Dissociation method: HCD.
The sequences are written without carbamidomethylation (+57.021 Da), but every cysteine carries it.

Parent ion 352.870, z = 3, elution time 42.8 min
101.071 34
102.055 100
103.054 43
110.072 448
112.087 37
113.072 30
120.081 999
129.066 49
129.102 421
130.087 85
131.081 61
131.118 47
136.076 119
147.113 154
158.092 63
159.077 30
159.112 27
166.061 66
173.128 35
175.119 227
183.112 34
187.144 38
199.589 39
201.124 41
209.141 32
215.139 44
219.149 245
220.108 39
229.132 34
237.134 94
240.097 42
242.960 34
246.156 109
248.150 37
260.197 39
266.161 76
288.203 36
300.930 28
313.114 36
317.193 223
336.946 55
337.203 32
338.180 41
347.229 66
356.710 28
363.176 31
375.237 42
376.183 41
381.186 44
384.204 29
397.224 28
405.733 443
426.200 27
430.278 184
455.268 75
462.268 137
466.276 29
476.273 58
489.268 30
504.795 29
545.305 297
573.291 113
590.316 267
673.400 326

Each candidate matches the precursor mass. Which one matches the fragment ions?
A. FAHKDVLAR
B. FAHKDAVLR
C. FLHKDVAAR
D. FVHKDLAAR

D, which is FVHKDLAAR. Matched b and y ions: 3 for A, 3 for B, 4 for C and 10 for D.

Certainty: 99%
Assignments:
  110.07 Imm-H
  112.09 Imm-R-NH3
  120.08 Imm-F
  158.09 y1-NH3
  175.12 y1
  209.14 int. VH-CO
  219.15 a2
  229.13 b2-H2O
  237.13 int. VH
  246.16 y2
  266.16 int. HK
  317.19 y3
  337.20 y6++
  381.19 int. HKD
  384.20 b3
  397.22 b7-H2O++
  405.73 y7++
  430.28 y4
  455.27 y8++
  545.31 y5
  673.40 y6